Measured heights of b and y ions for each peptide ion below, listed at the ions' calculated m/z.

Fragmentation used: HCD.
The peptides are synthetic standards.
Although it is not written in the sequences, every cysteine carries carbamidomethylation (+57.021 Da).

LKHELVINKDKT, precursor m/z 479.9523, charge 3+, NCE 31
120.066   416 [y1]
242.186   291 [b2]
248.160   312 [y2]
303.166   102 [y5(2+)]
311.190   240 [b5(2+)]
359.708   232 [y6(2+)]
360.724   207 [b6(2+)]
363.187   221 [y3]
379.245   94 [b3]
491.282   391 [y4]
508.288   283 [b4]
598.835   925 [y10(2+)]
605.325   999 [y5]
621.372   456 [b5]
662.883   180 [y11(2+)]
718.409   587 [y6]
720.440   573 [b6]
817.478   228 [y7]
930.562   245 [y8]
1059.604   125 [y9]

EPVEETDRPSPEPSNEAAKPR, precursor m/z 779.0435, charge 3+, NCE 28
175.119   10 [y1]
227.103   133 [b2]
271.674   37 [y5(2+)]
272.172   117 [y2]
326.171   34 [b3]
336.195   13 [y6(2+)]
393.217   58 [y7(2+)]
400.267   54 [y3]
436.733   17 [y8(2+)]
455.214   29 [b4]
471.304   105 [y4]
485.259   999 [y9(2+)]
542.341   175 [y5]
549.781   7 [y10(2+)]
570.762   14 [b10(2+)]
584.256   13 [b5]
598.307   220 [y11(2+)]
619.288   12 [b11(2+)]
641.823   8 [y12(2+)]
671.383   65 [y6]
683.810   26 [b12(2+)]
690.349   97 [y13(2+)]
768.400   155 [y14(2+)]
785.426   101 [y7]
825.913   110 [y15(2+)]
872.458   83 [y8]
876.437   361 [y16(2+)]
940.958   313 [y17(2+)]
956.432   11 [b8]
969.511   355 [y9]
1005.480   319 [y18(2+)]
1055.014   121 [y19(2+)]
1098.554   24 [y10]
1140.517   22 [b10]
1195.607   31 [y11]
1282.639   10 [y12]
1366.612   24 [b12]
1379.691   10 [y13]

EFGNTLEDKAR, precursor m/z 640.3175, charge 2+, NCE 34
175.119   999 [y1]
246.156   302 [y2]
374.251   714 [y3]
489.278   513 [y4]
502.262   117 [y9(2+)]
575.796   103 [y10(2+)]
618.321   899 [y5]
731.405   832 [y6]
832.452   757 [y7]
946.495   341 [y8]
1003.517   940 [y9]

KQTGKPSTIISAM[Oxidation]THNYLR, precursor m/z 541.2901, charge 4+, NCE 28
175.119   133 [y1]
257.161   79 [b2]
288.203   40 [y2]
320.692   82 [b6(2+)]
351.688   109 [y5(2+)]
358.208   67 [b3]
364.208   42 [b7(2+)]
381.224   29 [b11(3+)]
402.212   28 [y6(2+)]
407.873   56 [y10(3+)]
414.732   72 [b8(2+)]
415.230   115 [b4]
451.266   93 [y3]
471.274   210 [b9(2+)]
475.729   69 [y7(2+)]
479.250   38 [y12(3+)]
511.248   218 [y8(2+)]
527.816   63 [b10(2+)]
533.284   315 [b15(3+)]
540.612   397 [y14(3+)]
543.325   301 [b5]
554.764   739 [y9(2+)]
565.309   330 [y4]
571.298   65 [b16(3+)]
583.310   39 [y15(3+)]
606.851   39 [b12(2+)]
611.306   999 [y10(2+)]
625.652   36 [b17(3+)]
636.000   605 [y17(3+)]
663.347   40 [b18(3+)]
667.848   282 [y11(2+)]
678.686   685 [y18(3+)]
702.368   184 [y5]
718.372   302 [y12(2+)]
727.410   37 [b7]
761.888   134 [y13(2+)]
803.416   156 [y6]
810.414   486 [y14(2+)]
828.457   37 [b8]
902.972   39 [y16(2+)]
941.541   31 [b9]
950.451   63 [y7]
1021.488   35 [y8]
1108.520   103 [y9]
1221.604   29 [y10]

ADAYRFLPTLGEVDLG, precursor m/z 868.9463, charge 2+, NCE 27
187.071   135 [b2]
189.123   121 [y2]
603.319   235 [b11(2+)]
667.841   293 [b12(2+)]
837.425   999 [b7]
900.467   201 [y9]
1035.526   196 [b9]
1148.610   339 [b10]
1205.631   94 [b11]
1334.674   414 [b12]
1433.742   106 [b13]
1548.769   195 [b14]

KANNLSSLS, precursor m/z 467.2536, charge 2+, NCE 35
106.050   999 [y1]
200.139   58 [b2]
219.134   260 [y2]
271.158   34 [b5(2+)]
306.166   56 [y3]
314.182   33 [b3]
314.674   31 [b6(2+)]
393.198   33 [y4]
428.225   400 [b4]
506.282   128 [y5]
541.309   206 [b5]
628.341   118 [b6]
715.373   772 [b7]
828.457   140 [b8]

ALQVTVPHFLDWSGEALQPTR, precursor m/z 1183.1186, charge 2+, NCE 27
175.119   62 [y1]
313.187   157 [b3]
373.219   178 [y3]
412.255   114 [b4]
513.303   163 [b5]
612.372   128 [b6]
846.483   53 [b8]
877.436   496 [y15(2+)]
926.971   79 [y16(2+)]
958.495   70 [y9]
977.495   78 [y17(2+)]
993.552   77 [b9]
1091.058   68 [y19(2+)]
1144.575   178 [y10]
1259.601   97 [y11]
1372.686   95 [y12]
1519.754   111 [y13]
1753.866   999 [y15]
1864.959   54 [b17]

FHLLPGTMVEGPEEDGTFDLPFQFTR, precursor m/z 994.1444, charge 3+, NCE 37
175.119   135 [y1]
212.121   14 [y3(2+)]
276.167   95 [y2]
285.135   592 [b2]
383.716   5 [b7(2+)]
398.211   998 [y6(2+)]
398.219   998 [b3]
423.235   162 [y3]
454.753   8 [y7(2+)]
511.303   268 [b4]
551.294   136 [y4]
608.355   8 [b5]
665.377   18 [b6]
698.362   133 [y5]
766.425   80 [b7]
795.415   999 [y6]
897.465   117 [b8]
908.499   515 [y7]
996.534   64 [b9]
1023.526   233 [y8]
1125.576   54 [b10]
1170.594   176 [y9]
1182.598   46 [b11]
1271.642   47 [y10]
1328.663   116 [y11]
1408.693   14 [b13]
1443.690   74 [y12]
1537.736   5 [b14]
1572.733   20 [y13]
1798.828   11 [y15]
1855.850   12 [y16]

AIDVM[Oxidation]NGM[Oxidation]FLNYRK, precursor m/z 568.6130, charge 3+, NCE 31
147.113   200 [y1]
185.128   555 [b2]
300.155   346 [b3]
303.214   92 [y2]
466.277   123 [y3]
494.258   24 [y7(2+)]
522.768   95 [y8(2+)]
579.790   215 [y9(2+)]
580.320   403 [y4]
653.308   526 [y10(2+)]
693.404   202 [y5]
702.842   325 [y11(2+)]
760.355   999 [y12(2+)]
816.897   33 [y13(2+)]
840.473   218 [y6]
987.508   64 [y7]
1044.530   120 [y8]
1158.572   179 [y9]

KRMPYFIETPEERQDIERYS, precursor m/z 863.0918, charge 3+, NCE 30
106.050   23 [y1]
269.113   55 [y2]
285.203   234 [b2]
412.218   66 [b6(2+)]
416.244   118 [b3]
425.214   257 [y3]
468.760   35 [b7(2+)]
533.281   99 [b8(2+)]
533.767   312 [y8(2+)]
554.257   69 [y4]
583.805   100 [b9(2+)]
598.289   819 [y9(2+)]
667.341   592 [y5]
711.336   108 [y11(2+)]
761.860   999 [y12(2+)]
782.368   101 [y6]
823.428   111 [b6]
826.382   86 [y13(2+)]
839.424   143 [b13(2+)]
882.924   97 [y14(2+)]
910.427   130 [y7]
936.512   59 [b7]
956.458   99 [y15(2+)]
960.967   612 [b15(2+)]
1017.509   53 [b16(2+)]
1065.555   338 [b8]
1082.031   157 [b17(2+)]
1086.516   443 [y17(2+)]
1152.036   408 [y18(2+)]
1166.603   75 [b9]
1392.698   53 [b11]

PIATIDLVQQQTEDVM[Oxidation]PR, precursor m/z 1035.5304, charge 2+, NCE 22
211.144   163 [b2]
272.172   827 [y2]
282.181   223 [b3]
383.229   317 [b4]
419.207   999 [y3]
496.313   223 [b5]
518.276   256 [y4]
611.340   435 [b6]
633.302   404 [y5]
724.424   391 [b7]
762.345   252 [y6]
823.492   633 [b8]
863.393   431 [y7]
930.462   170 [y16(2+)]
951.551   325 [b9]
991.451   481 [y8]
1079.609   223 [b10]
1119.510   637 [y9]
1207.668   161 [b11]
1247.568   992 [y10]
1308.716   154 [b12]
1346.637   492 [y11]
1437.758   166 [b13]
1459.721   237 [y12]
1552.785   116 [b14]
1574.748   474 [y13]
1651.854   307 [b15]
1687.832   96 [y14]
1798.889   202 [b16]